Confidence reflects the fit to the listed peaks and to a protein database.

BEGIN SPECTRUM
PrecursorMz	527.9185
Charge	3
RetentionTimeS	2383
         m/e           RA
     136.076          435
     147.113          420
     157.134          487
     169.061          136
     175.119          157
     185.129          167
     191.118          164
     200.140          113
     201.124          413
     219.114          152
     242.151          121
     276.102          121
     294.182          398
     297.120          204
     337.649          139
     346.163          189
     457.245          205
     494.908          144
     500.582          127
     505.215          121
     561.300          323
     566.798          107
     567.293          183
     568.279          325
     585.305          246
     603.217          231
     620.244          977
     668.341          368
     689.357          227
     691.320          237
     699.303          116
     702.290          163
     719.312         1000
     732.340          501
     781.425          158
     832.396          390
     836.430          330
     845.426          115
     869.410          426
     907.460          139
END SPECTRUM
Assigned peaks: imm. Y at 136.076; y(1)+ at 147.113; b(2)-H2O+ at 169.061; int. M[Oxidation]Q at 276.102; y(2)+ at 294.182; b(3)-H2O+ at 297.120; y(3)+ at 457.245; b(5)-H2O+ at 505.215; y(4)-H2O+ at 567.293; y(4)-NH3+ at 568.279; y(4)+ at 585.305; b(6)-H2O+ at 620.244; y(5)-CH4SO+ at 668.341; b(7)-H2O+ at 719.312; y(5)+ at 732.340; y(6)-CH4SO+ at 781.425; b(8)-H2O+ at 832.396; y(6)+ at 845.426
Peptide: EGQAHDVLM[Oxidation]QYFK (prob. 0.99)
PTMs: oxidation on M9
Monoisotopic mass: 1580.7293 Da
Intensity explained: 57%
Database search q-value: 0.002
Order not shown by the fragments: E1-V7

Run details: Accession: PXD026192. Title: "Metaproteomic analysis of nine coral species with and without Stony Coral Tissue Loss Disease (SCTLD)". The sample: organism: Pseudodiploria clivosa; material: coral nubbin (tissue with skeleton). Enzyme used for proteolysis: trypsin. MS instrument: Orbitrap Fusion Lumos.